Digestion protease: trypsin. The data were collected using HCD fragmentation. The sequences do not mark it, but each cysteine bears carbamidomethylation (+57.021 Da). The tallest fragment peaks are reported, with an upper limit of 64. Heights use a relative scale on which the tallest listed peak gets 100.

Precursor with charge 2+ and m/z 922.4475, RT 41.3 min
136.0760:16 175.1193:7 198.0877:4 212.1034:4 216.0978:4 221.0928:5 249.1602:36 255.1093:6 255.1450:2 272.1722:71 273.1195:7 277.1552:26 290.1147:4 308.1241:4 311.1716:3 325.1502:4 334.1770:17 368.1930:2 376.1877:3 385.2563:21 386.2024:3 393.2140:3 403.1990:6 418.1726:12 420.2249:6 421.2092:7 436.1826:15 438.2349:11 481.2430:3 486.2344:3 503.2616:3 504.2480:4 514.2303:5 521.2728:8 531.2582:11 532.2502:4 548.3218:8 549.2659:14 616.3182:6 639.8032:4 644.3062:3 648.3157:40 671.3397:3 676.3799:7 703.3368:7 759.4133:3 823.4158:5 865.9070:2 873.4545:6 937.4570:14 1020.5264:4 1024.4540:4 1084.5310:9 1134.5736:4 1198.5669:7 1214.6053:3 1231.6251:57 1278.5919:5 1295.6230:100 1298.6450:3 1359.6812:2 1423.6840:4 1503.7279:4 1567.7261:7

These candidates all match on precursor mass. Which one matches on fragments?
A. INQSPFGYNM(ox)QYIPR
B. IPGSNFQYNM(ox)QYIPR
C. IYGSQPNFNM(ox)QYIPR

C. Looking at matched b and y ions, we get 8 for A, 9 for B and 18 for C.

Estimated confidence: 99%
Assignments:
175.1193	y1
272.1722	y2
385.2563	y3
548.3218	y4
676.3799	y5
823.4158	y6
937.4570	y7
1084.5310	y8
1198.5669	y9
1295.6230	y10
648.3157	y10^2+
1423.6840	y11
1567.7261	y13
865.9070	y14^2+
277.1552	b2
334.1770	b3
421.2092	b4
549.2659	b5
255.1450	y2-NH3
759.4133	y6-CH4SO
873.4545	y7-CH4SO
1020.5264	y8-CH4SO
1134.5736	y9-CH4SO
1231.6251	y10-CH4SO
1278.5919	y10-NH3
616.3182	y10-CH4SO^2+
639.8032	y10-NH3^2+
1359.6812	y11-CH4SO
1503.7279	y13-CH4SO
403.1990	b4-H2O
531.2582	b5-H2O
249.1602	a2
393.2140	a4
521.2728	a5
198.0877	int SQ-H2O
212.1034	int PN
216.0978	int SQ
221.0928	int YG
255.1093	int GSQ-H2O
273.1195	int GSQ
290.1147	int YGS-H2O
308.1241	int YGS
436.1826	int YGSQ
136.0760	imm Y